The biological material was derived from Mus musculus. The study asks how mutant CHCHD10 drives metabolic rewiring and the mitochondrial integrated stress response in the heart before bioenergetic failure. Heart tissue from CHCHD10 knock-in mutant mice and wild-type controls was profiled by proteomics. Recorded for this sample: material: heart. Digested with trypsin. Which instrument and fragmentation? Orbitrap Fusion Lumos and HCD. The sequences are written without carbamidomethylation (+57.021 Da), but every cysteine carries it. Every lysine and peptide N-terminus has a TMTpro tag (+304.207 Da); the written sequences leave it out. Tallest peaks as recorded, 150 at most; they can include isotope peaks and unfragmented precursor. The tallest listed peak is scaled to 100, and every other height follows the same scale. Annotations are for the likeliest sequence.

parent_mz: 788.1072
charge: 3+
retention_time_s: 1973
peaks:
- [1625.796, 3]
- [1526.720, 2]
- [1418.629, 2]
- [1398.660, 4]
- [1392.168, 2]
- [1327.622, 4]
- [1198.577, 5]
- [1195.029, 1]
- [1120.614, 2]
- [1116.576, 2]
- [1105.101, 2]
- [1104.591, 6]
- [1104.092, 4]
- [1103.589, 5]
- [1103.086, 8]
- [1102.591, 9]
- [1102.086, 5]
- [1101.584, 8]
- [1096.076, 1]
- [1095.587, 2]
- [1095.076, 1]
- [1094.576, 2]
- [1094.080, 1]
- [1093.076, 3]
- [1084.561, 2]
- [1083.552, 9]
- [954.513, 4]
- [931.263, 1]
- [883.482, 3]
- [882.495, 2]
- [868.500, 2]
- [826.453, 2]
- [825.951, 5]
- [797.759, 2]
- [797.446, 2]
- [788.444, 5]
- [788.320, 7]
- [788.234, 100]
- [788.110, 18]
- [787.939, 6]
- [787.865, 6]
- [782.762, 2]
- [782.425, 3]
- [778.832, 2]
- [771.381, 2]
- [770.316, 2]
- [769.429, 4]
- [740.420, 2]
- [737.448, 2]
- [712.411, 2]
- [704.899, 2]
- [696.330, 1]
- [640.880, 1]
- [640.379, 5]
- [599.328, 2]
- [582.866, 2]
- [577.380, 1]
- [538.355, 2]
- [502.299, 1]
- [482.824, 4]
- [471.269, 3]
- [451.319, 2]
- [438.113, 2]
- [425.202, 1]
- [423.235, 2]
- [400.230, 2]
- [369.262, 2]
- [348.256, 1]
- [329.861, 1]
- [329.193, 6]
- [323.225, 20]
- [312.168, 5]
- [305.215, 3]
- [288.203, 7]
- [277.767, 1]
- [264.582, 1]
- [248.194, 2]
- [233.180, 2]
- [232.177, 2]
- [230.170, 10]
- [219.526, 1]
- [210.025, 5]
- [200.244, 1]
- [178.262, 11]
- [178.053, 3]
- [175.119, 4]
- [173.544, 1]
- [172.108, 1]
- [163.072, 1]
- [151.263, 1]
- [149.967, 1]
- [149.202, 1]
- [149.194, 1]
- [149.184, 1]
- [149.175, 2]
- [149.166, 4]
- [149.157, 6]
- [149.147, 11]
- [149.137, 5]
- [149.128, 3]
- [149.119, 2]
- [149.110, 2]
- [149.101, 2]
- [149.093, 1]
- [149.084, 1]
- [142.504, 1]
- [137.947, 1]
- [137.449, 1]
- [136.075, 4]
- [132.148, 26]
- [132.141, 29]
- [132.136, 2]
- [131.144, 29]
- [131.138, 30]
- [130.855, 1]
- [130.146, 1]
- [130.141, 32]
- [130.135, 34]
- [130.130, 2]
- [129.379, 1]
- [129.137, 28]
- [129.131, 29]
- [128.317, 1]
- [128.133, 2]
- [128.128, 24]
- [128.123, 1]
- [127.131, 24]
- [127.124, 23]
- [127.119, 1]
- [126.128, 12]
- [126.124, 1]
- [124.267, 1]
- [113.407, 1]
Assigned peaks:
175.12: y1+
329.19: y3+
400.23: y4+
471.27: y5+
599.33: y6+
712.41: y7+
769.43: y8+
883.48: y9+
954.51: y10+
1083.55: y11+
1198.58: y12+
1327.62: y13+
1398.66: y14+
1526.72: y15+
1625.80: y16+
369.26: b1++
482.82: b3++
582.87: b5++
640.38: b6++
704.90: b7++
740.42: b8++
797.45: b9++
825.95: b10++
882.50: b11++
312.17: y3-NH3+
782.43: precursor-NH3+++
305.22: whole tag
126.12: reporter ion
126.13: reporter ion
127.12: reporter ion
127.12: reporter ion
127.13: reporter ion
128.12: reporter ion
128.13: reporter ion
128.13: reporter ion
129.13: reporter ion
129.14: reporter ion
130.13: reporter ion
130.14: reporter ion
130.14: reporter ion
130.15: reporter ion
131.14: reporter ion
131.14: reporter ion
132.14: reporter ion
132.14: reporter ion
132.15: reporter ion
640.88: b6++ isotope
782.76: precursor-NH3+++ isotope
826.45: b10++ isotope
1084.56: y11+ isotope
Candidate: KVQAEDEANGLQAAPGR
How sure: 0.99
Runners-up: none
Mods: only the fixed ones
Calculated monoisotopic mass: 2361.2898 Da
Matched intensity: 54%
Backbone bonds with an ion: 15 of 16
Source protein: CAP-Gly domain-containing linker protein 1 (Clip1, Q922J3)
Species: Mus musculus